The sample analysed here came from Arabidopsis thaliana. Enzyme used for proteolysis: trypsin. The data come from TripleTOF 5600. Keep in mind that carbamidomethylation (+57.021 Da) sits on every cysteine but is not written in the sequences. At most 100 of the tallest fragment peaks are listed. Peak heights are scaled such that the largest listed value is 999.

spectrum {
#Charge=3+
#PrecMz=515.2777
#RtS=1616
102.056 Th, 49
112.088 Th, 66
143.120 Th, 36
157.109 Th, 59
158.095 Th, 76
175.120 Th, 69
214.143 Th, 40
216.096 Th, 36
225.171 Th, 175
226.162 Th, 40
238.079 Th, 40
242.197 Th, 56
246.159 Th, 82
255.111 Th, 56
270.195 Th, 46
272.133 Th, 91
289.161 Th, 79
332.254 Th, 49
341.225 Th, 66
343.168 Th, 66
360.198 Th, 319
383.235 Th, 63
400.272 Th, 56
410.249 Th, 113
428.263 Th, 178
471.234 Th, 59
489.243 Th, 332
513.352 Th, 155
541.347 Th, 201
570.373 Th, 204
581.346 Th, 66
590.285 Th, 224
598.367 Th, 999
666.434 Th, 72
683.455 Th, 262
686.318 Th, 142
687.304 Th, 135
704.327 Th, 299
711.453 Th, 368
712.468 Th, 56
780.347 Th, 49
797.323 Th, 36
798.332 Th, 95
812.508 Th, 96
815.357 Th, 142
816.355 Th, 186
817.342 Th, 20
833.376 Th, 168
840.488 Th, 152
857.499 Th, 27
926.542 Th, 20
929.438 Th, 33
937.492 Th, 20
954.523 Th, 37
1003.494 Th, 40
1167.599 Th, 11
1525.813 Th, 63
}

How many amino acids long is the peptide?
It contains 14 residues.

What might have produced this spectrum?
RLASIGLENTEANR (99%)

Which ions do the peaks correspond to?
  102.06 E immonium
  112.09 R-NH3 immonium
  157.11 y1-H2O
  158.10 y1-NH3
  175.12 y1
  242.20 a2
  270.20 b2
  272.13 y2-NH3
  289.16 y2
  341.23 b3
  343.17 y3-NH3
  360.20 y3
  410.25 b4-H2O
  428.26 b4
  471.23 y4-H2O
  489.24 y4
  513.35 a5
  541.35 b5
  570.37 a6
  581.35 b6-NH3
  590.29 y5
  598.37 b6
  683.46 a7
  686.32 y6-H2O
  687.30 y6-NH3
  704.33 y6
  711.45 b7
  815.36 y7-H2O
  816.36 y7-NH3
  833.38 y7
  840.49 b8
  926.54 a9
  929.44 y8-NH3
  937.49 b9-NH3
  954.52 b9
  1003.49 y9
  1167.60 b11-NH3

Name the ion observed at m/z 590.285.
The ion y5 gives the peak at m/z 590.285; it corresponds to the last 5 residues (TEANR), charge 1+.